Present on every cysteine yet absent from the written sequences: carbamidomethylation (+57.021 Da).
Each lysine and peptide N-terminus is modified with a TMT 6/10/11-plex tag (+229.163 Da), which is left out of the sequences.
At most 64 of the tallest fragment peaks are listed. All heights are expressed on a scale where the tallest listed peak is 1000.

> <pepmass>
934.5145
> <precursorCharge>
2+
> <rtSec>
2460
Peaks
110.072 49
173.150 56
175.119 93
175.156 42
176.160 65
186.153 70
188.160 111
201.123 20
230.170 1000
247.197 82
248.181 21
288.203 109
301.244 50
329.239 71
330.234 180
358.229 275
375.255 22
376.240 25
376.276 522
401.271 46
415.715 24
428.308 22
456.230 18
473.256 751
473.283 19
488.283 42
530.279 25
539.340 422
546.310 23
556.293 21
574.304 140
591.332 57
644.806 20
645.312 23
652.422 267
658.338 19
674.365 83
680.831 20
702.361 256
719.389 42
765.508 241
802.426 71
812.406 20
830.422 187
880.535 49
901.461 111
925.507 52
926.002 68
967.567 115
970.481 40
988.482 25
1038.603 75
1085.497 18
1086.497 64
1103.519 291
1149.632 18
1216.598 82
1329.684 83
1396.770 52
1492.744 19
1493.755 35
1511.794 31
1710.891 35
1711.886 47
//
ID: QN[+0.9840]TQQASDILYK
Confidence: very strong, 99%
Alternative assignments: none found
Monoisotopic mass: 1867.0093 Da
Precursor mass error: +2.8 ppm
Intensity explained: 79%
Bond coverage: 11 of 11
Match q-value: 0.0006
Protein match: Nebulin (Neb, A0A571BF58)
Protein positions: 1246-1257
Taxon: Mus musculus
Neutral mass: 1867.014 Da
Fragment annotation:
376.276 → y1
539.340 → y2
652.422 → y3
765.508 → y4
880.535 → y5
967.567 → y6
1038.603 → y7
358.229 → b1
473.256 → b2
574.304 → b3
702.361 → b4
830.422 → b5
901.461 → b6
988.482 → b7
1103.519 → b8
1216.598 → b9
1329.684 → b10
1492.744 → b11
1149.632 → y8-NH3
456.230 → b2-NH3
556.293 → b3-H2O
812.406 → b5-H2O
970.481 → b7-H2O
1085.497 → b8-H2O
1086.497 → b8-NH3
330.234 → a1
546.310 → a3
674.365 → a4
802.426 → a5
925.507 → p-H2O 2+
926.002 → p-NH3 2+
230.170 → tag ion

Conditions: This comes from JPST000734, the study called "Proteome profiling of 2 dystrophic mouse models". Organism of origin: Mus musculus. Sample conditions: strain: C57BL/6 background; material: tibialis anterior muscle; health: mixed: healthy and Duchenne muscular dystrophy models; multiplexed genotypes: wild type, mdx, mdx52 (3 mice each); fraction: IEF fraction 24. Peptides were generated by digestion with trypsin. Instrument: Q Exactive (fragmentation by HCD).